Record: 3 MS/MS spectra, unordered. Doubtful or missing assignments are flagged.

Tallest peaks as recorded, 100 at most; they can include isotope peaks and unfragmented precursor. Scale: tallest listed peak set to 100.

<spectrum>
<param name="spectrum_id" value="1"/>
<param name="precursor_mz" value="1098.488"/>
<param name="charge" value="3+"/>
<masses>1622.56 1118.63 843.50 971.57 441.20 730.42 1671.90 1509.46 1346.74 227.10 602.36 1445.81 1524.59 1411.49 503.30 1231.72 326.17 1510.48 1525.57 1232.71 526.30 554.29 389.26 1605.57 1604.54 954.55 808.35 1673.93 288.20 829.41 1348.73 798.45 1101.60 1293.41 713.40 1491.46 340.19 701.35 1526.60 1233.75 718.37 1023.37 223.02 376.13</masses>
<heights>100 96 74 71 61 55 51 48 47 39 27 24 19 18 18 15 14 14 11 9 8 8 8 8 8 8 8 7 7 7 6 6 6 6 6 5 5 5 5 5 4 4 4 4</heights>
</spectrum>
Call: TSDDGGDS(ph)PEHDTDIPEVDLFQLQVNTLR
Estimated confidence: 0.65
Other candidates: TS(ph)DDGGDSPEHDTDIPEVDLFQLQVNTLR, probability 0.20; T(ph)SDDGGDSPEHDTDIPEVDLFQLQVNTLR, probability 0.10
Explained peaks (first sequence): [(288.20, "y2 +LR"), (389.26, "y3 +T"), (503.30, "y4 +N"), (602.36, "y5 +V"), (730.42, "y6 +Q"), (843.50, "y7 +L"), (971.57, "y8 +Q"), (1118.63, "y9 +F"), (1231.72, "y10 +L"), (1346.74, "y11 +D"), (1445.81, "y12 +V"), (1671.90, "y14 +PE"), (1509.46, "b14"), (1622.56, "b15 +I"), (713.40, "y6-NH3"), (954.55, "y8-NH3"), (1101.60, "y9-NH3"), (1411.49, "b14-H3PO4"), (1491.46, "b14-H2O"), (1524.59, "b15-H3PO4"), (1604.54, "b15-H2O"), (227.10, "internal PE"), (326.17, "internal DIP"), (340.19, "internal IPE"), (441.20, "internal PEVD"), (554.29, "internal PEVDL"), (701.35, "internal PEVDLF"), (1510.48, "b14 iso1")]

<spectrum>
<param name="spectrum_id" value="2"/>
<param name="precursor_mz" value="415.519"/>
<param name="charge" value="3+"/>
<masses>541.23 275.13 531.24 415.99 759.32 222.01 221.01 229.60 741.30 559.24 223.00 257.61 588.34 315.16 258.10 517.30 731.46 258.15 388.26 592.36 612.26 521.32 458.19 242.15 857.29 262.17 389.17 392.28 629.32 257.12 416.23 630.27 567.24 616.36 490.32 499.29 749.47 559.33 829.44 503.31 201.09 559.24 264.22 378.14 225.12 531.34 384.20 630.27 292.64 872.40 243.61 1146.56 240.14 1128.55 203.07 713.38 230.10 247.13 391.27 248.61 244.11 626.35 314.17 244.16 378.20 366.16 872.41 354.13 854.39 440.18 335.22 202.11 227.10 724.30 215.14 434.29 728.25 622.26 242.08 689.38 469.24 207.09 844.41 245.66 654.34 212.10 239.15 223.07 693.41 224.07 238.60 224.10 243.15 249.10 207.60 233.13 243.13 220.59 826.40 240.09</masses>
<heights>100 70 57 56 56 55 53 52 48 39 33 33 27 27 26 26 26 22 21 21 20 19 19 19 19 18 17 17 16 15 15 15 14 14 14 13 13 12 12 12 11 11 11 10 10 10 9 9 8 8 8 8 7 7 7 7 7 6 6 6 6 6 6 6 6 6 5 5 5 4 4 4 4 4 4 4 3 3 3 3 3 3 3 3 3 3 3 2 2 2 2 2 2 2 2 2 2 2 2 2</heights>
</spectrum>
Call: HHNS(ph)TAELQK
Estimated confidence: 0.95
Bond coverage: 6 of 9
Explained peaks: [(388.26, "y3 +LQK"), (517.30, "y4 +E"), (588.34, "y5 +A"), (689.38, "y6 +T"), (275.13, "b2 +HH"), (389.17, "b3 +N"), (728.25, "b6 +S(ph)TA"), (857.29, "b7 +E"), (258.15, "y2-NH3"), (499.29, "y4-H2O"), (458.19, "b4-H3PO4"), (229.60, "b4-H3PO4 2+"), (559.24, "b5-H3PO4"), (630.27, "b6-H3PO4"), (759.32, "b7-H3PO4"), (872.40, "b8-H3PO4"), (247.13, "a2"), (314.17, "internal AEL"), (230.10, "b4-H3PO4 2+ iso1")]

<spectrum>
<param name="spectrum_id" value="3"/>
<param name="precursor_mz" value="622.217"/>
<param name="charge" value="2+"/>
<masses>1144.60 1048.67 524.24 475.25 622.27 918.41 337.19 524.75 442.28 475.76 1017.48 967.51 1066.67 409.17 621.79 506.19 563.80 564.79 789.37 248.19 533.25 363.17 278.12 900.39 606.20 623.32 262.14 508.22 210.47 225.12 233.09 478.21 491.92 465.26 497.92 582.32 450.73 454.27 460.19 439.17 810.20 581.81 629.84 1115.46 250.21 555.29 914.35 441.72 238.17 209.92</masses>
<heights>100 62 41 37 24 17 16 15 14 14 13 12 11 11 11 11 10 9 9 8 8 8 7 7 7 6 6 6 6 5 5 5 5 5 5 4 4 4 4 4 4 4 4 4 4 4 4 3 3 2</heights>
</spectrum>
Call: FS(ph)QS(ph)TGDVDK
Estimated confidence: 0.30
Other candidates: FSQS(ph)T(ph)GDVDK, probability 0.15; FS(ph)QST(ph)GDVDK, probability 0.10
Explained peaks (first sequence): [(262.14, "y2 +DK"), (533.25, "y5 +GDV")]

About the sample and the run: Sample source (organism): Homo sapiens. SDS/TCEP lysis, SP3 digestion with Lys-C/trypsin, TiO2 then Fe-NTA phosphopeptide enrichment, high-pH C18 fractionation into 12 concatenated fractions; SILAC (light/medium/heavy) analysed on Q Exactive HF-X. Proteolysis: trypsin. The measurements were made on Q Exactive HF-X. Peaks come from MaxQuant's processed lists, in which most multiply charged fragments are given as 1+.